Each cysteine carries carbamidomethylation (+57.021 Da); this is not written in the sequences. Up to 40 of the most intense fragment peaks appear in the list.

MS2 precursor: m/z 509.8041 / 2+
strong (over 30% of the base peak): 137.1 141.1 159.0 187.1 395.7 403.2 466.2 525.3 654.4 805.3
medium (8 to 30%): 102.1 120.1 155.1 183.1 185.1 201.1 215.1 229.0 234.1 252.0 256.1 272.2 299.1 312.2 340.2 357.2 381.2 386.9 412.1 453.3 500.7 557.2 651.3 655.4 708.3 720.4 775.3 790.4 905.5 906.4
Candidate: IDK[Label:13C(6)15N(2)]ELINR[Label:13C(6)15N(4)], 99%
Modified residues: a heavy SILAC label on K3 and a heavy SILAC label on R8
Chemical formula: C31[13C]12H77N7[15N]6O14
Calculated mass: 1017.5938 Da
Bonds covered: 7 of 7
From protein: Tryptophan--tRNA ligase, cytoplasmic (WARS1, P23381)
Position in protein: 112-119
Species: Homo sapiens
Residues whose order the peaks leave open: none
Interpreted peaks: 185.1: y1 | 201.1: a2 | 229.0: b2 | 299.1: y2 | 386.9: y6-18(2+) | 395.7: y6(2+) | 412.1: y3 | 453.3: y7(2+) | 500.7: prec-18(2+) | 525.3: y4 | 654.4: y5 | 655.4: y5 iso1 | 720.4: b6 | 790.4: y6 | 905.5: y7 | 906.4: y7 iso1

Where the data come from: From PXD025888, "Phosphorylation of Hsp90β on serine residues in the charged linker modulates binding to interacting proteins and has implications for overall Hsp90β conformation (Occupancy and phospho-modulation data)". The sample comes from Homo sapiens. Tandem mass spectra were obtained on Orbitrap Fusion. The fragment scans are low resolution (about ±0.5 m/z).